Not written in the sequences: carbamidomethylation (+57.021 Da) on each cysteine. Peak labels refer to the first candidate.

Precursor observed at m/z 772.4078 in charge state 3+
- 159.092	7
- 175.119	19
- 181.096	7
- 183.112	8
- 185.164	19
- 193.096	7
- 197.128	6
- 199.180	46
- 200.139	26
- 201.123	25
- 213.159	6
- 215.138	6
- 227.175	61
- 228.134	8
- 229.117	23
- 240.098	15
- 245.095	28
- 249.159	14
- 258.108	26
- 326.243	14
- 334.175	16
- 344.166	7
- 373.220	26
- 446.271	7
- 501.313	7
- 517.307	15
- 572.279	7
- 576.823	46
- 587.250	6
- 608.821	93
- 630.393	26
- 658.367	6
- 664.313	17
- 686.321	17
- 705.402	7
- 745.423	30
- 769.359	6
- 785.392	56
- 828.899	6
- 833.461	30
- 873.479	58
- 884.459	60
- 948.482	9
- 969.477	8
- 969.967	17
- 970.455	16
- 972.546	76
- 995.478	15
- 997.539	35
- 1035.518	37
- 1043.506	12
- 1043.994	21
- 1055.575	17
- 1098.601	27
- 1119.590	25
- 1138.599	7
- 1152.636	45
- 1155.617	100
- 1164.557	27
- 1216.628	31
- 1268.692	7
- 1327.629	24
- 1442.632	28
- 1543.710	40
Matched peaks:
y1 +R: 175.119
y3 +PT: 373.220
y4 +K: 501.313
y6 +GF: 705.402
y7 +Q: 833.461
y8 +D: 948.482
y9 +S: 1035.518
y10 +E: 1164.557
y11 +Y: 1327.629
y11++: 664.313
y12 +D: 1442.632
y13 +T: 1543.710
y14++ +I: 828.899
y17++ +IGY: 995.478
b2 +LL: 227.175
b3 +V: 326.243
a2: 199.180
IGY internal: 334.175
What it could be:
1) LLVIGYITDYESDQGFKPTR: strong
Mods: none; Formula: C106H163N25O33; Calculated monoisotopic mass: 2314.1845 Da; Precursor error: +7.4 ppm; Intensity explained: 28%; Cleavages seen: 14 of 19; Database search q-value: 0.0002; Protein: PTGR3 (MEDL_757, A0A8S3PQQ4); Location: 539-558; Organism: Mytilus edulis; Observed mass: 2314.202 Da

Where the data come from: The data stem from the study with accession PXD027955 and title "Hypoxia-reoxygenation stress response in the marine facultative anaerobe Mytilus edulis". This sample is of Mytilus edulis origin. Conditions of this sample: material: digestive gland mitochondria; extract: phosphoprotein enrichment; treatment: normoxic control. Digestion protease: trypsin. The instrument was Q Exactive.